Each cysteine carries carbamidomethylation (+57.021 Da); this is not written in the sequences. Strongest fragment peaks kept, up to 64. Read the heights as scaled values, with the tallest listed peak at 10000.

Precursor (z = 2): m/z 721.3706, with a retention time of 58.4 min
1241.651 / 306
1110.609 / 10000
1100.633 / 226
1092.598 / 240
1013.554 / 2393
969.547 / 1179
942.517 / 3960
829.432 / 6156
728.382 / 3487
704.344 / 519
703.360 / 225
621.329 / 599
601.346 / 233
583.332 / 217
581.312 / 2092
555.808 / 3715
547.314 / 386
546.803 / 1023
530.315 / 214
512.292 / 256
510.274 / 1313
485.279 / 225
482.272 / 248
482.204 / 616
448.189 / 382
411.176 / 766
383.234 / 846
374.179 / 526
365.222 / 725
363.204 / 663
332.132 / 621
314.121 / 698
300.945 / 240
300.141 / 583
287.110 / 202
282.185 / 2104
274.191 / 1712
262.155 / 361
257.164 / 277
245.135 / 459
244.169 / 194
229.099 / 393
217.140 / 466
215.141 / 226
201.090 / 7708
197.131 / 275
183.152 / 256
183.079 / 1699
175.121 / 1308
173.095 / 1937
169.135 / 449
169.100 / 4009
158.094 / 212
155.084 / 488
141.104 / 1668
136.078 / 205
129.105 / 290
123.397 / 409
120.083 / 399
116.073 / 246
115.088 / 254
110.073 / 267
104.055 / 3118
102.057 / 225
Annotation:
175.121,y1 +R
262.155,y2 +S
363.204,y3 +T
510.274,y4 +F
581.312,y5 +A
728.382,y6 +F
829.432,y7 +T
942.517,y8 +L
1013.554,y9 +A
1110.609,y10 +P
555.808,y10^2
1241.651,y11 +M
621.329,y11^2
201.090,b2 +EA
332.132,b3 +M
158.094,y1-NH3
1092.598,y10-H2O
546.803,y10-H2O^2
183.079,b2-H2O
314.121,b3-H2O
411.176,b4-H2O
102.057,a1
173.095,a2
141.104,int. PA-CO
169.100,int. PA
197.131,int. LT-H2O
215.141,int. LT
282.185,int. PAL
300.141,int. AMP
383.234,int. PALT
601.346,int. PALTFA
104.055,M immonium
120.083,F immonium
Possible sequences:
#1 EAMPALTFAFTSR (99%)
Formula: C65H100N16O19S; Mass error: +13.5 ppm; Backbone bonds with an ion: 11 of 12; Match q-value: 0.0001; Protein match: L-cystine uptake protein TcyP (tcyP, A0A1D2LA13); Location: 294-306; Observed mass: 1440.727 Da

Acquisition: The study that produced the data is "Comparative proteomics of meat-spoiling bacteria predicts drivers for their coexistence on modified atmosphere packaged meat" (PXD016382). Sample details: material: bacterial cells; medium: meat simulation medium; time: exponential growth phase. Proteins were cut into peptides with trypsin. For these measurements the instrument was Q Exactive HF-X and fragmentation was done by HCD.